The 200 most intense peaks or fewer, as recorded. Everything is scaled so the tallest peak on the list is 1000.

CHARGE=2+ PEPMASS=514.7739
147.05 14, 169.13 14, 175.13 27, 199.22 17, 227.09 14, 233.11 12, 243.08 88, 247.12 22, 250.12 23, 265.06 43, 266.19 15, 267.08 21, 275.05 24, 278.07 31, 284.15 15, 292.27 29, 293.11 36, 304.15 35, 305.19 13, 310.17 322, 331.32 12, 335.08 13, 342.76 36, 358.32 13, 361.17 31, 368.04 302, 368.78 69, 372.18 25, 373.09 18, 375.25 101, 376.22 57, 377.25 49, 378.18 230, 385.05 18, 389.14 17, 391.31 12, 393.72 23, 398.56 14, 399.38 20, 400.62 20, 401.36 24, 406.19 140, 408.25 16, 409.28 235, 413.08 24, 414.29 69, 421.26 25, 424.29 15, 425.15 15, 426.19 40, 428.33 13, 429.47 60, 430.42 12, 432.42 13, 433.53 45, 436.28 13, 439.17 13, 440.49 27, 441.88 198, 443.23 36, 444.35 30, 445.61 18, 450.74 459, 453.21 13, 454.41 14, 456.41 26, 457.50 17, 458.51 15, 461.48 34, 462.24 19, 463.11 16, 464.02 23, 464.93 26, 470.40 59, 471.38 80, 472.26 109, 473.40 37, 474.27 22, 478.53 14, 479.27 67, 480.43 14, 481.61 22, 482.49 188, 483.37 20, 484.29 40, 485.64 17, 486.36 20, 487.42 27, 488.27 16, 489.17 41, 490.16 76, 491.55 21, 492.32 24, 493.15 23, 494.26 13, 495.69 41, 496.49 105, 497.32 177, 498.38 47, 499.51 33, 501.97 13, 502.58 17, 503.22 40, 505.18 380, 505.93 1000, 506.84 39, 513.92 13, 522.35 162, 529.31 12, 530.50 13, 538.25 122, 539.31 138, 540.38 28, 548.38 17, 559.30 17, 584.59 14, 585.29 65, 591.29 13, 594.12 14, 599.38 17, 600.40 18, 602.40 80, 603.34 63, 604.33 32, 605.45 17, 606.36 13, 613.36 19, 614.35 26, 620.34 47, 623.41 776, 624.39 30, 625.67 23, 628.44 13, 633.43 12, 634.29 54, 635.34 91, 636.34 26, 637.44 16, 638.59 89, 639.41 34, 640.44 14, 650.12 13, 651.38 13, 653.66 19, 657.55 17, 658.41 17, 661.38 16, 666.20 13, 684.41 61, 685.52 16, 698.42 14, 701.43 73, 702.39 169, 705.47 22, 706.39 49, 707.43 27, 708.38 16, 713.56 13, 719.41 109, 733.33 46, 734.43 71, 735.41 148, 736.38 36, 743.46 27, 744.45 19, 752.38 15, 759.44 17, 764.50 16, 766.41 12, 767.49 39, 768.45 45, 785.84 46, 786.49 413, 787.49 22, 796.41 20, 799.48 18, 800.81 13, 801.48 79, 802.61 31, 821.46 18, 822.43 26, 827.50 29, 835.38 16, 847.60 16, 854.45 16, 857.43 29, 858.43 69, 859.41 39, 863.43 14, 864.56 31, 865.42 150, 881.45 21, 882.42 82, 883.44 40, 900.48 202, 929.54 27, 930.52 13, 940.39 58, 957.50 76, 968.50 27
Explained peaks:
243.08  b3+
310.17  y2+
378.18  a4+
406.19  b4+
409.28  y3+
441.88  y7-H2O++
450.74  y7++
505.93  p-H2O++
522.35  y4+
602.40  b6-H2O+
620.34  b6+
623.41  y5+
624.39  y5+ 13C
701.43  b7-H2O+
702.39  b7-NH3+
719.41  b7+
768.45  y6-H2O+
786.49  y6+
787.49  y6+ 13C
865.42  b8-NH3+
882.42  b8+
900.48  y7+
957.50  y8+
Plausible peptides:
1. AGNYTIVYK - 99%
Modifications: none | Precursor mass error: -0.6 ppm | Bonds covered: 8 of 8 | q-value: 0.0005 | Measured neutral mass: 1027.533 Da

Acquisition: Digestion enzyme: trypsin. Fragmentation was carried out by CID, with LTQ Orbitrap Velos as the instrument. The fragment scans are low resolution (about ±0.5 m/z).